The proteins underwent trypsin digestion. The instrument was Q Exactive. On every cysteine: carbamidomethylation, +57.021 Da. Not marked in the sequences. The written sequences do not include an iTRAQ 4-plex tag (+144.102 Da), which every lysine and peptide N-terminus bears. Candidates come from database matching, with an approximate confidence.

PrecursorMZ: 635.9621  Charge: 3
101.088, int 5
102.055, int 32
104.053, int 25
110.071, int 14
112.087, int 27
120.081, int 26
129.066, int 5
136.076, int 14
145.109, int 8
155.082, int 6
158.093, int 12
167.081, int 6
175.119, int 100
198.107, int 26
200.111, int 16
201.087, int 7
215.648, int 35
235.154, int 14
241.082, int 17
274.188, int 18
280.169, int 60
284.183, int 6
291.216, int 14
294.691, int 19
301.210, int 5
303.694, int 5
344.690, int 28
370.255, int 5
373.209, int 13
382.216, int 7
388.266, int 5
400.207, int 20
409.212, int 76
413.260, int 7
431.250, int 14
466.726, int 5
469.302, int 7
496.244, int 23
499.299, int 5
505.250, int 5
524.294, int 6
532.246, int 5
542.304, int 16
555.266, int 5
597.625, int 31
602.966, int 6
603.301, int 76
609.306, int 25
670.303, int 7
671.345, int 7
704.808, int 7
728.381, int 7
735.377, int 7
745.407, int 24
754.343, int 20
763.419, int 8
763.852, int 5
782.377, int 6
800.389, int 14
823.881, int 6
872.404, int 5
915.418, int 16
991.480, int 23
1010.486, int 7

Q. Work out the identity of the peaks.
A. y1 at 175.12, parent-H3PO4^3 at 603.30, y6^2 at 409.21, y4^2 at 280.17, y3^2 at 215.65, immonium E at 102.06, y5^2 at 344.69, immonium R-NH3 at 112.09, immonium F at 120.08, immonium M at 104.05, b5-H3PO4 at 745.41, b7-H3PO4 at 991.48, b7-H3PO4^2 at 496.24, y6-H2O^2 at 400.21, y12-H3PO4^2 at 754.34, y2 at 274.19, y4-NH3 at 542.30, y7-NH3 at 915.42, b3-H3PO4^2 at 235.15, y6-NH3 at 800.39, b5-H3PO4^2 at 373.21, y1-NH3 at 158.09, intact tag at 145.11, y11-H3PO4^2 at 704.81, b3-H3PO4 at 469.30, y3-NH3 at 413.26, y5-NH3 at 671.35, y10^2 at 670.30, b1 at 301.21, y8^2 at 532.25, y7^2 at 466.73

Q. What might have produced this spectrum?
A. RVS[+79.9663]FEMDEEERVR (99%)

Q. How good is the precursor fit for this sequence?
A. We calculate m/z 635.9597, so the error is +3.7 ppm.

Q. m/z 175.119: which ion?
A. Assignment for m/z 175.119: y1, i.e. the last residue (R), charge 1+.

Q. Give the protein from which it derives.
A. MICOS complex subunit Mic25 (Chchd6, Q91VN4), residues 11 to 23.